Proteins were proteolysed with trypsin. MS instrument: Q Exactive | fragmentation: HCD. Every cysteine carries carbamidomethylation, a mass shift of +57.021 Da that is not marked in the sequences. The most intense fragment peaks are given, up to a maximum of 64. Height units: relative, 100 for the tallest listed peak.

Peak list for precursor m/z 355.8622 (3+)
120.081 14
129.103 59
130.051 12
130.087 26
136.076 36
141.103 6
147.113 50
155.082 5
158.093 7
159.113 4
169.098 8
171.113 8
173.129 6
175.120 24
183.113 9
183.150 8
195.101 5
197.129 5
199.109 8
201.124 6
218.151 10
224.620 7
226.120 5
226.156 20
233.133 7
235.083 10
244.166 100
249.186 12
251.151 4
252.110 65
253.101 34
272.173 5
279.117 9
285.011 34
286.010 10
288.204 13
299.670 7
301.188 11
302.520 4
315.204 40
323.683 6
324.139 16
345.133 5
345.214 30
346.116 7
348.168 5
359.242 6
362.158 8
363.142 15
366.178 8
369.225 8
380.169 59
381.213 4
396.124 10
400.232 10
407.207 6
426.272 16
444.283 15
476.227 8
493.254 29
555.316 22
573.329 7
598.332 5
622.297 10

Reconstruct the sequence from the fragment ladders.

In neutral form, the 3+ precursor at m/z 355.8622 has a mass of 1064.565 Da.

y ladder, read from the C-terminal end, beginning with water plus a proton (19.018):
y1 147.113: +128.095 = K
y2 244.166: +97.053 = P
y3 345.214: +101.048 = T
y4 444.283: +99.069 = V
y5 573.329: +129.046 = E
Last y ion to whole peptide (MH+): 492.24 = a gap, left open

The b ions, taken from the N-terminus, build up from a proton (1.007):
b2 252.110: +251.103 = a gap that could be H + N
b3 380.169: +128.059 = Q
b4 493.254: +113.085 = L/I
b5 622.297: +129.043 = E

Partial sequence: (251.103 Da)QLEVTPK. L is written for L/I.

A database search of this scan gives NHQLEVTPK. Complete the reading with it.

- NH: calculated 251.102, observed 251.103
Calculated mass 1064.561 Da; observed 1064.565 Da.

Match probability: 99%
Labelled peaks: 244.166: y2, 252.110: b2, 380.169: b3, 129.103: y1-H2O, 147.113: y1, 345.214: y3, 493.254: b4, 130.087: y1-NH3, 555.316: y5-H2O, 226.156: y2-H2O, 426.272: y4-H2O, 363.142: b3-NH3, 444.283: y4, 235.083: b2-NH3, 622.297: b5, 183.113: internal VT-H2O, 362.158: b3-H2O, 171.113: internal TP-CO, 476.227: b4-NH3, 199.109: internal TP, 573.329: y5, 201.124: internal VT, 173.129: internal VT-CO